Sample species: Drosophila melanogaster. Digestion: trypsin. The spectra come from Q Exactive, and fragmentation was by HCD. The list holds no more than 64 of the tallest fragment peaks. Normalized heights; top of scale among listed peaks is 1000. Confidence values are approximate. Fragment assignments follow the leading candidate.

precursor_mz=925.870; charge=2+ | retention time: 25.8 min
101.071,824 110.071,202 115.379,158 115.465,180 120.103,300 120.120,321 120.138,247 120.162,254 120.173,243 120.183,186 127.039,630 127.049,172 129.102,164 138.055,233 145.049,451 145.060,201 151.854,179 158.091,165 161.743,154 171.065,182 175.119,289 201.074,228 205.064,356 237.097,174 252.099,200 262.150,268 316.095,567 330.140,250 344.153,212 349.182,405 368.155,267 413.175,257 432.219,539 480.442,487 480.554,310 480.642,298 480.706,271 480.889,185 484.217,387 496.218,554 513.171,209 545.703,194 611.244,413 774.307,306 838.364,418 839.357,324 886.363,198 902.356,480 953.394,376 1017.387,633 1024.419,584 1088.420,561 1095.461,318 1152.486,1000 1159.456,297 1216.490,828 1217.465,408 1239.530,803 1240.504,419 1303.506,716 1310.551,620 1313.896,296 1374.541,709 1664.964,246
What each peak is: 175.12 (y1), 262.15 (y2), 349.18 (y3), 496.22 (y4), 611.24 (y5), 774.31 (y6), 902.36 (y7), 1017.39 (y8), 1088.42 (y9), 1159.46 (y10), 1216.49 (y11), 1303.51 (y12), 1374.54 (y13), 145.06 (b2), 330.14 (b4), 1240.50 (b13), 158.09 (y1-NH3), 432.22 (y4-CH4SO), 838.36 (y7-CH4SO), 953.39 (y8-CH4SO), 1095.46 (y10-CH4SO), 1152.49 (y11-CH4SO), 1310.55 (y13-CH4SO), 127.05 (b2-H2O), 413.18 (b5-CH4SO), 484.22 (b6-CH4SO), 101.07 (immonium Q)
Call: GSQGM[Oxidation]ASGAADQYDM[Oxidation]SSR (very strong)
Elemental formula: C70H111N23O32S2
Calculated monoisotopic mass: 1849.7207 Da
Intensity explained: 53%
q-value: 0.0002
Protein: Signal recognition particle subunit SRP72 (Srp72, Q5BHY9)
Order not fixed by the main ion series: G1-S2, Q3-G4